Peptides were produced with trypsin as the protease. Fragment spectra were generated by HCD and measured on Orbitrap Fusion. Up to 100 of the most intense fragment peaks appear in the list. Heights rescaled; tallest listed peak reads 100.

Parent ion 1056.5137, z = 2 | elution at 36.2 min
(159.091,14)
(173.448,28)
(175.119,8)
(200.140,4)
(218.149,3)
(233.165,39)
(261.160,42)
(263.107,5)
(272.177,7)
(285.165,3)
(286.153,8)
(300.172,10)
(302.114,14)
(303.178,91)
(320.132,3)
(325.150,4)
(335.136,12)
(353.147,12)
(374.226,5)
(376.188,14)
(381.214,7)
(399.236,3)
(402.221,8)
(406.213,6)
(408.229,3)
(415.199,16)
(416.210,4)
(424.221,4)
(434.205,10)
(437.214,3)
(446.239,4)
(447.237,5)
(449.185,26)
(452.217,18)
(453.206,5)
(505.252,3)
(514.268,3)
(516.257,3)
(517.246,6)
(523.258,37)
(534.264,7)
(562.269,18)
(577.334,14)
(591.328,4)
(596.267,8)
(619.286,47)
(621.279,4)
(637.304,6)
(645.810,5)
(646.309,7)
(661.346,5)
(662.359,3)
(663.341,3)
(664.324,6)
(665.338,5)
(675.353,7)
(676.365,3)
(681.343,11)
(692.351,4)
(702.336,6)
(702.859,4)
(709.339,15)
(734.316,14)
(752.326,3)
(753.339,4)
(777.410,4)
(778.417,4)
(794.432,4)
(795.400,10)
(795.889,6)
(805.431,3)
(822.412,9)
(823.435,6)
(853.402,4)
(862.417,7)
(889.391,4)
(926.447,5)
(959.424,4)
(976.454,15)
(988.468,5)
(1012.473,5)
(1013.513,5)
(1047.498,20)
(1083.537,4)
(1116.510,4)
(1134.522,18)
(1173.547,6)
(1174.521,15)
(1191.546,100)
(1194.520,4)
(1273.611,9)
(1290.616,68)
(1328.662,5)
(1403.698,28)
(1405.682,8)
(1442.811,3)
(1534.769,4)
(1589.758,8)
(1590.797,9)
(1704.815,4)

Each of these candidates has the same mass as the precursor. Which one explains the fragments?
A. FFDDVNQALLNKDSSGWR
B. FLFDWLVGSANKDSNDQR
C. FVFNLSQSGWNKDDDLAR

Best fit: B
Matches among the b and y ions: 2 for A, 23 for B and 1 for C.

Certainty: firm, 99%
Annotated peaks:
- y1, 175.119
- y2, 303.178
- y5, 619.286
- y6, 734.316
- y7, 862.417
- y8, 976.454
- y9, 1047.498
- y10, 1134.522
- y11, 1191.546
- y11^2+, 596.267
- y12, 1290.616
- y12^2+, 645.810
- y13, 1403.698
- y13^2+, 702.336
- y14, 1589.758
- y14^2+, 795.400
- y15, 1704.815
- y16^2+, 926.447
- b2, 261.160
- b3, 408.229
- b4, 523.258
- b5, 709.339
- b6, 822.412
- y2-NH3, 286.153
- y8-NH3, 959.424
- y10-H2O, 1116.510
- y11-H2O, 1173.547
- y11-NH3, 1174.521
- y12-NH3, 1273.611
- y12-NH3^2+, 637.304
- b4-H2O, 505.252
- b12-NH3^2+, 681.343
- a2, 233.165
- a6, 794.432
- internal-FD, 263.107
- internal-WL-CO, 272.177
- internal-WL, 300.172
- internal-DW, 302.114
- internal-LFD, 376.188
- internal-DWL, 415.199
- internal-FDW, 449.185
- internal-DWLV, 514.268
- internal-LFDW, 562.269
- W immonium, 159.091
- y12^2+ isotope, 646.309